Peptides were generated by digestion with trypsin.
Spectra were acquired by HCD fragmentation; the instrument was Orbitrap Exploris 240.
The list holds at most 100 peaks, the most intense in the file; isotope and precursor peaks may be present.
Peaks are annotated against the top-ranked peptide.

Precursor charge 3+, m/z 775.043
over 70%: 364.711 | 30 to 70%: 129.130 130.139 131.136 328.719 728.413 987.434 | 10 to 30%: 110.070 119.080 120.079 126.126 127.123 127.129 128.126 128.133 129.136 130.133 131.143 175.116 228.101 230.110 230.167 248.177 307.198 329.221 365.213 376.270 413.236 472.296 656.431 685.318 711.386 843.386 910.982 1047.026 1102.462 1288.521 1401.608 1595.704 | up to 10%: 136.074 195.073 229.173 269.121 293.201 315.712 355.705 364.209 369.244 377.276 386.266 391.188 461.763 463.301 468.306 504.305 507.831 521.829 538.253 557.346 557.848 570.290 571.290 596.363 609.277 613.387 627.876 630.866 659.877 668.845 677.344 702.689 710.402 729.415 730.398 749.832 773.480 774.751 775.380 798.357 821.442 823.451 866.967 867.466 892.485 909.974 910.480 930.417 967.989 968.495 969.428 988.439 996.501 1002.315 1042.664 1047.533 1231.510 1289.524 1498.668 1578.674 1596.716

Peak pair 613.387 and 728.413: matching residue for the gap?
The difference is 115.026, which corresponds to aspartate (D), residue mass 115.027.

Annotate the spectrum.
175.12 y1 | 391.19 y3 | 538.25 y4 | 685.32 y5 | 843.39 y7 | 930.42 y8 | 987.43 y9 | 1102.46 y10 | 1231.51 y11 | 1288.52 y12 | 1401.61 y13 | 1498.67 y14 | 749.83 y14^2+ | 1595.70 y15 | 798.36 y15^2+ | 969.43 y18^2+ | 386.27 b1 | 613.39 b3 | 307.20 b3^2+ | 728.41 b4 | 364.71 b4^2+ | 413.24 b5^2+ | 461.76 b6^2+ | 668.85 b10^2+ | 1578.67 y15-17 | 468.31 b2-17 | 596.36 b3-17 | 710.40 b4-18 | 711.39 b4-17 | 355.71 b4-18^2+ | 365.21 internal PPLG | 609.28 internal PPLGED | 120.08 immonium F | 230.17 whole tag | 126.13 reporter | 127.12 reporter | 127.13 reporter | 128.13 reporter | 128.13 reporter | 129.13 reporter | 129.14 reporter | 130.13 reporter | 130.14 reporter | 131.14 reporter | 131.14 reporter | 729.42 b4 13C | 988.44 y9 13C | 1289.52 y12 13C | 1596.72 y15 13C

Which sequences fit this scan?
[TMT6plex]-RVQDPPLGEDGSSAFFSER (firm)

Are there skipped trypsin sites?
Yes, 1; the enzyme did not cut after R1.

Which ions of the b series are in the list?
b1, b3, b4, b5, b6 and b10.

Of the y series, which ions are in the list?
y1, y3, y4, y5, y7, y8, y9, y10, y11, y12, y13, y14, y15 and y18.

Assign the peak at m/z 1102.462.
Assignment for m/z 1102.462: y10, i.e. the last 10 residues (DGSSAFFSER), charge 1+.